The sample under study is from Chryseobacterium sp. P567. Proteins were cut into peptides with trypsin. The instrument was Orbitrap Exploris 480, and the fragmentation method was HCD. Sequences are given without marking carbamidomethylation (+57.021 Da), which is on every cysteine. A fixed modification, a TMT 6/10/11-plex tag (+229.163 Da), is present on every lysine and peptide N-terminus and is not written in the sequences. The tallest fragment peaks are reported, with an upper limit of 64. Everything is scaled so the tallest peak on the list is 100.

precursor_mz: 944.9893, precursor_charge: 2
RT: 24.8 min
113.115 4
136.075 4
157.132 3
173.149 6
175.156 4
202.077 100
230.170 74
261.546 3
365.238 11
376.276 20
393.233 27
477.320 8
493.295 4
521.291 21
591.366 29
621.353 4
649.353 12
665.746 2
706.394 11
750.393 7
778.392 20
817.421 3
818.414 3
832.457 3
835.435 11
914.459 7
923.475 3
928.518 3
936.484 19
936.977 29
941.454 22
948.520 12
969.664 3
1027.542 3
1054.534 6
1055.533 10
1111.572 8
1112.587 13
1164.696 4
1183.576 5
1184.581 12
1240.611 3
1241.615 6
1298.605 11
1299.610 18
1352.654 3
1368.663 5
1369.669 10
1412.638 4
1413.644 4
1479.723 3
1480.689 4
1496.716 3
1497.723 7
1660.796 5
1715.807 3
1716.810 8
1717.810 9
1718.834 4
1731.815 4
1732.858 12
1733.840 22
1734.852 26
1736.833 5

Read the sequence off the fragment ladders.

The precursor is at m/z 944.9893, its charge is 2+, and its neutral mass is 1887.964 Da.

y ions in order from the C-terminus, measured from water plus a proton (19.018):
y1 376.276: +357.258 = K(+229.16)
y2 477.320: +101.044 = T
y3 591.366: +114.046 = N
y4 706.394: +115.028 = tentatively D
y5 835.435: +129.041 = E
y6 948.520: +113.085 = L/I
y7 1111.572: +163.052 = Y
y8 1240.611: +129.039 = E
y9 1368.663: +128.052 = Q
y10 1496.716: +128.053 = Q
Subtract the last y ion from the whole peptide (MH+): 392.26 = Y with the terminal +229.16

b series, reading in from the N-terminus, initial value a proton (1.007):
b1 393.233: +392.226 = Y with the terminal +229.16
b2 521.291: +128.058 = Q
b3 649.353: +128.062 = Q
b4 778.392: +129.039 = E
b5 941.454: +163.062 = Y
b6 1054.534: +113.080 = L/I
b7 1183.576: +129.042 = E
b8 1298.605: +115.029 = tentatively D
b9 1412.638: +114.033 = N
How far from the last b ion to MH+ minus water? 458.32 = a gap consistent with K(+229.16) + T

What the steps support is YQQEYLE[115.029 Da]NTK; they leave the rest open. Read L as L or I.

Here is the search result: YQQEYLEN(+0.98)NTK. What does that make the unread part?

The gap of 115.029 is N(+0.98), calculated 115.027.
Peptide mass: 1887.962 Da (calculated).

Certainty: 0.99
Peak labels:
136.075	Imm-Y
230.170	cleaved tag
365.238	a1
376.276	y1
393.233	b1
477.320	y2
493.295	a2
521.291	b2
591.366	y3
621.353	a3
649.353	b3
706.394	y4
750.393	a4
778.392	b4
817.421	y5-H2O
818.414	y5-NH3
835.435	y5
936.484	parent-NH3(2+)
941.454	b5
948.520	y6
1054.534	b6
1111.572	y7
1183.576	b7
1240.611	y8
1298.605	b8
1299.610	b8 M+1
1368.663	y9
1412.638	b9
1413.644	b9 M+1
1479.723	y10-NH3
1496.716	y10